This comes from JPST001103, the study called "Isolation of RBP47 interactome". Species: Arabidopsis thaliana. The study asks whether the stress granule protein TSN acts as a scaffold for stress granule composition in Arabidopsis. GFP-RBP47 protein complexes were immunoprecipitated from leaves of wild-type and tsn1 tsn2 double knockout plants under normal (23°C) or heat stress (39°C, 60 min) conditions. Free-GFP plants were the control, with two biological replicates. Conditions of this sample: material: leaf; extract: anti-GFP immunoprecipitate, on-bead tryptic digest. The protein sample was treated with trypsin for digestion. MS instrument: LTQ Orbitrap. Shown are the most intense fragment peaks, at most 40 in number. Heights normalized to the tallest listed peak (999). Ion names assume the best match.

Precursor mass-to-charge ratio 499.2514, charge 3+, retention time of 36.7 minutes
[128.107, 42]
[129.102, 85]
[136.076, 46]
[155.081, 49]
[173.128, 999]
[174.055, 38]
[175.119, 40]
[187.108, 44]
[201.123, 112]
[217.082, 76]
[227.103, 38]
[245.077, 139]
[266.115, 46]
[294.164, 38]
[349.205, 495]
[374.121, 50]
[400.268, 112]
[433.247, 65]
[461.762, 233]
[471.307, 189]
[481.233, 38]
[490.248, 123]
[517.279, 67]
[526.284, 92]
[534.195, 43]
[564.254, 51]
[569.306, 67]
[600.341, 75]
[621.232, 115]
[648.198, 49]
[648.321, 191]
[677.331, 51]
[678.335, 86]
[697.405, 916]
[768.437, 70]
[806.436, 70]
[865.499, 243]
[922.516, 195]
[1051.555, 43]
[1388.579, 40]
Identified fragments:
- 400.268: y3
- 471.307: y4
- 600.341: y5
- 697.405: y6
- 349.205: y6++
- 768.437: y7
- 865.499: y8
- 433.247: y8++
- 922.516: y9
- 461.762: y9++
- 1051.555: y10
- 526.284: y10++
- 648.321: y12++
- 201.123: b2
- 129.102: y1-H2O
- 517.279: y10-H2O++
- 173.128: a2
- 155.081: GP internal
- 217.082: DE-CO internal
- 227.103: PE internal
- 245.077: DE internal
- 374.121: DEE internal
Top hit: TVDEEGPAPEAPRK
P(correct): 99%
Also possible: nothing close
Chemical formula: C63H102N18O24; Explained intensity: 82%; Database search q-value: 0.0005; Taxon: Arabidopsis thaliana; Precursor neutral mass: 1494.732 Da